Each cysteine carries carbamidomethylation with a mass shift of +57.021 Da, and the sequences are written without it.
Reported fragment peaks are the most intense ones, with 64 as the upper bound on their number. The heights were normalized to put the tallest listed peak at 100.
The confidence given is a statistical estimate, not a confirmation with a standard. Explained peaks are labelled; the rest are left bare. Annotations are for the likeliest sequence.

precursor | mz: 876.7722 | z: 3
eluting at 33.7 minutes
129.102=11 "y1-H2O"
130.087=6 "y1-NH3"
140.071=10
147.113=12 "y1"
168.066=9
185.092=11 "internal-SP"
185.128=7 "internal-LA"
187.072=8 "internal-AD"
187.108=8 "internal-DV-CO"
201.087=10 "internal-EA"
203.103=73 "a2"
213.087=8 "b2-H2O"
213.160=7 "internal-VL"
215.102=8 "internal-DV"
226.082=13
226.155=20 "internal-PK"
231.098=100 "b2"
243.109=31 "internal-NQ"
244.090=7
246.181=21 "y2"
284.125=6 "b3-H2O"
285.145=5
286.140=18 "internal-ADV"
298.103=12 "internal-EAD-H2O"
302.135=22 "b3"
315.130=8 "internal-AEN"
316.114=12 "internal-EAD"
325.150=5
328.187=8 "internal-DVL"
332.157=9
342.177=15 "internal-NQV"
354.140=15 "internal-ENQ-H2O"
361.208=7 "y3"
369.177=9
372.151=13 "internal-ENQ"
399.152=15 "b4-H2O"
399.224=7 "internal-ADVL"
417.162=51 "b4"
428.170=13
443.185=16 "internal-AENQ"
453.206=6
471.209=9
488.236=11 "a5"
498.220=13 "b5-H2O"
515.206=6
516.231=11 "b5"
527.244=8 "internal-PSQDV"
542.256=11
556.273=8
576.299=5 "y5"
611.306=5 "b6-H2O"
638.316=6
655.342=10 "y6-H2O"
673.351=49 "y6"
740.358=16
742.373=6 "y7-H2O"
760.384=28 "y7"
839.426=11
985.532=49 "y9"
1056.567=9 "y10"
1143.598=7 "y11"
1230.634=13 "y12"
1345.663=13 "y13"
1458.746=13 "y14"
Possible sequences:
  TEADVLAENQVLDSSAPKSPSQDVK: confident
Theoretical neutral mass: 2627.2926 Da; Share of listed intensity explained: 84%; Bond coverage: 16 of 24

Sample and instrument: Conditions of this sample: run type: standard. Peptides were fragmented with HCD. The sample consists of synthetic peptides.